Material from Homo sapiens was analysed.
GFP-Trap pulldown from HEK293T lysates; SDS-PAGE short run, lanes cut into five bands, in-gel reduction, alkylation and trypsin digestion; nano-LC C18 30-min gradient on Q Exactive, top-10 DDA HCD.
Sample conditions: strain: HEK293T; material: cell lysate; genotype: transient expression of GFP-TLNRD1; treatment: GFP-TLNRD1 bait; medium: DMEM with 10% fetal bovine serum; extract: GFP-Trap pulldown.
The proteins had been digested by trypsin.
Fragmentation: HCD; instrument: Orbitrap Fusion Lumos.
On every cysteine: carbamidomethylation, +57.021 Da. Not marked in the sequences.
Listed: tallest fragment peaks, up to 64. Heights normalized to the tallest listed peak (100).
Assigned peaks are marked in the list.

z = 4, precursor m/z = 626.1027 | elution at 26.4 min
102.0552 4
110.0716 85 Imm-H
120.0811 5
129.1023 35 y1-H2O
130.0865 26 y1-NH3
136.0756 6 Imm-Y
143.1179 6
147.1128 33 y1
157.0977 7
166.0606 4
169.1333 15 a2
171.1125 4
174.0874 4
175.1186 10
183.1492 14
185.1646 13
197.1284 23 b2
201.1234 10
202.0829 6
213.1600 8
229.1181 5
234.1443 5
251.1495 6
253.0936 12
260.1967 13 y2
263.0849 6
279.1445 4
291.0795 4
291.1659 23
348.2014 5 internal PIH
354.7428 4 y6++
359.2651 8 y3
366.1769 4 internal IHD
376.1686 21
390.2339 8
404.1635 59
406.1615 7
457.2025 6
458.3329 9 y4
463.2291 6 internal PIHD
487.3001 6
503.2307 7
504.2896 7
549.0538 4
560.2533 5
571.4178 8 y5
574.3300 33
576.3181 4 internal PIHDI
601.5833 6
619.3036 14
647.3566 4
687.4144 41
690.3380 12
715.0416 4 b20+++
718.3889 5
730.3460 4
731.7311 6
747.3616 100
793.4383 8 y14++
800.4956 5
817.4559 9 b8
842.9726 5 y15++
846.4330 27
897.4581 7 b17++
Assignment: VPIHDIAAVSYVRDDAAHLVVLK [90%]
PTMs: none; Formula: C114H185N31O32; Calculated mass: 2500.3802 Da; Bonds covered: 9 of 22; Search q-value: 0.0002; Observed mass: 2500.382 Da; Order taken from the database: V1-P2, I3-A8, S10-A17